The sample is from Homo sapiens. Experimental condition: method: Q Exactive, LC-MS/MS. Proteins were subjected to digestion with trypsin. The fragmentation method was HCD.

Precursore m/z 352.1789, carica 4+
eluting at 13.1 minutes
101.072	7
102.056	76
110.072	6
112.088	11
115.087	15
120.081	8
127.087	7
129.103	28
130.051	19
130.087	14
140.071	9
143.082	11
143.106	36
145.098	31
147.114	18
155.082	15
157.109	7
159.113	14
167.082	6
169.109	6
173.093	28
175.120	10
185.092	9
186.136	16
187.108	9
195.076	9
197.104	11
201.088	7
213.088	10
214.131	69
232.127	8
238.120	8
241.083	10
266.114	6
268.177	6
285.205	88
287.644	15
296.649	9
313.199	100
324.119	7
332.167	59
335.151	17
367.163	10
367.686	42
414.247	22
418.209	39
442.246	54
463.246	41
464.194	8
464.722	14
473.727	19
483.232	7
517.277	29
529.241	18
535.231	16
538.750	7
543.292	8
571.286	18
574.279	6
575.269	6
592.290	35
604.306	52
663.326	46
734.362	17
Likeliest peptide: RGVEETAAEC[Carbamidomethyl]RK
Match probability: 0.99
PTMs: carbamidomethylation on C10
Molecular formula: C55H96N20O21S
From protein: 17-beta-hydroxysteroid dehydrogenase 13 (HSD17B13, Q7Z5P4)
Organism: Homo sapiens
Observed mass: 1404.686 Da
Residues the ladder does not order: R1-G2, C10-R11
Explained peaks:
102.056 → E immonium
112.088 → R-NH3 immonium
115.087 → internal AA-CO
129.103 → y1-H2O
130.087 → y1-NH3
143.082 → internal AA
145.098 → internal TA-CO
147.114 → y1
155.082 → internal TA-H2O
173.093 → internal TA
186.136 → a2
197.104 → b2-NH3
201.088 → internal AE
214.131 → b2
232.127 → y3^2
285.205 → a3
287.644 → y4-H2O^2
296.649 → y4^2
313.199 → b3
332.167 → y5^2
367.686 → y6^2
414.247 → a4
418.209 → y7^2
442.246 → b4
463.246 → y3
473.727 → y8-H2O^2
543.292 → a5
571.286 → b5
574.279 → y4-H2O
592.290 → y4
663.326 → y5
734.362 → y6